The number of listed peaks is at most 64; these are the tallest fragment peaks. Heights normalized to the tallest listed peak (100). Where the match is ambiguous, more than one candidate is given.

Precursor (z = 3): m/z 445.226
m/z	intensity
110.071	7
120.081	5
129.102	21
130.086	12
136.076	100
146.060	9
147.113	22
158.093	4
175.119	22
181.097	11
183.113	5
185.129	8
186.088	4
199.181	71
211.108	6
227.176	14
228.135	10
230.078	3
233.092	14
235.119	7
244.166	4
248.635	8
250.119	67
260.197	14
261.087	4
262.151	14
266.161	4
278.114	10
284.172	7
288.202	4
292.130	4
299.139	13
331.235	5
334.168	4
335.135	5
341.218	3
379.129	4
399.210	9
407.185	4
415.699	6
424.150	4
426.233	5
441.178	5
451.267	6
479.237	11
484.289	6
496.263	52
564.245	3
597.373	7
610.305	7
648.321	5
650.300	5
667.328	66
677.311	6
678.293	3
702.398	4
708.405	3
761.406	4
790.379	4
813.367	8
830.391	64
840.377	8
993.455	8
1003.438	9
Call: LINYYGNPHSR (prob. 99%)
Mods: none
Chemical formula: C60H88N18O17
Bond coverage: 9 of 10
Protein's organism: Homo sapiens
Neutral mass: 1332.656 Da
Order not fixed by the main ion series: none
Peaks accounted for: 110.071 immonium H | 136.076 immonium Y | 158.093 y1-NH3 | 175.119 y1 | 199.181 a2 | 227.176 b2 | 228.135 IN internal | 235.119 PH internal | 248.635 y4++ | 250.119 NY-CO internal | 262.151 y2 | 278.114 NY internal | 334.168 y6++ | 335.135 YGN internal | 341.218 b3 | 399.210 y3 | 407.185 y7-NH3++ | 415.699 y7++ | 441.178 NYY internal | 479.237 y4-NH3 | 496.263 y4 | 610.305 y5 | 650.300 y6-NH3 | 667.328 y6 | 813.367 y7-NH3 | 830.391 y7 | 993.455 y8

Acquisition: Taxon: Homo sapiens. Sample conditions: clinical group: histologically normal; time: adult; material: frontal cortex; extract: basic reversed-phase peptide fractionation; method: basic reversed-phase fractionation, LTQ Orbitrap Elite; fraction: 17. Fragment ions were generated by HCD.